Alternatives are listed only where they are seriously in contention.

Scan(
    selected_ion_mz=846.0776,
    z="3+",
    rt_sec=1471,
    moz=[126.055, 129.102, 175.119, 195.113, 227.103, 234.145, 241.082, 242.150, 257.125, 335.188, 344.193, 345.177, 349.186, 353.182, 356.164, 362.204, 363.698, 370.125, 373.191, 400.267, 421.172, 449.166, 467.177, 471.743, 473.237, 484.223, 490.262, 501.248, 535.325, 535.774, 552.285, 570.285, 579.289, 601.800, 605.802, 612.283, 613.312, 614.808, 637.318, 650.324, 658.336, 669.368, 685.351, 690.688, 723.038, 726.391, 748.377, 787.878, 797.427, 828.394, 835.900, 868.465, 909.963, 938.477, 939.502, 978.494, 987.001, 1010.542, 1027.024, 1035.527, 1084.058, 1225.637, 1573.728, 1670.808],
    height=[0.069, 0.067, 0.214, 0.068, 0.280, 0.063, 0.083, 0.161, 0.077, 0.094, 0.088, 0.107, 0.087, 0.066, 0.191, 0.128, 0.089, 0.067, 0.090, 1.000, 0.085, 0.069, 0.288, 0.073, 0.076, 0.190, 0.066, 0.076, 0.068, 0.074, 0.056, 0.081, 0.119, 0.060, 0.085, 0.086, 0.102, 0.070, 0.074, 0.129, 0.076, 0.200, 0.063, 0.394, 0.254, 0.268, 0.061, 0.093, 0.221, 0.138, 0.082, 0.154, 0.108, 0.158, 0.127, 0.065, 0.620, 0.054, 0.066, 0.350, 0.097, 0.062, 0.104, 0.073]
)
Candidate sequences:
* [Gln->pyro-Glu]-QEEPPPGPQRPDQSAAAAGPGDPKR: firm
Error: +0.3 ppm
Protein: Telomerase RNA component interacting RNase (TRIR, Q9BQ61)
Position in protein: 81-105
Peak labels:
- y1, 175.119
- PP internal, 195.113
- EP internal, 227.103
- b2, 241.082
- y6 2+, 335.188
- PPPG internal, 349.186
- y7 2+, 363.698
- b3, 370.125
- y3, 400.267
- b4-H2O, 449.166
- b4, 467.177
- y13 2+, 613.312
- y6, 669.368
- y22 3+, 723.038
- y7, 726.391
- y8, 797.427
- y9, 868.465
- y18 2+, 909.963
- y19 2+, 938.477
- y10, 939.502
- y20-NH3 2+, 978.494
- y20 2+, 987.001
- y11, 1010.542
- y21-NH3 2+, 1027.024
- y21 2+, 1035.527
- y22 2+, 1084.058
- y13, 1225.637

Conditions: Sample species: Homo sapiens. Conditions of this sample: clinical group: histologically normal; time: fetal; material: ovary; extract: basic reversed-phase peptide fractionation; method: basic reversed-phase fractionation, LTQ Orbitrap Elite; fraction: 10. Proteins were subjected to digestion with trypsin. Peptides were fragmented with HCD.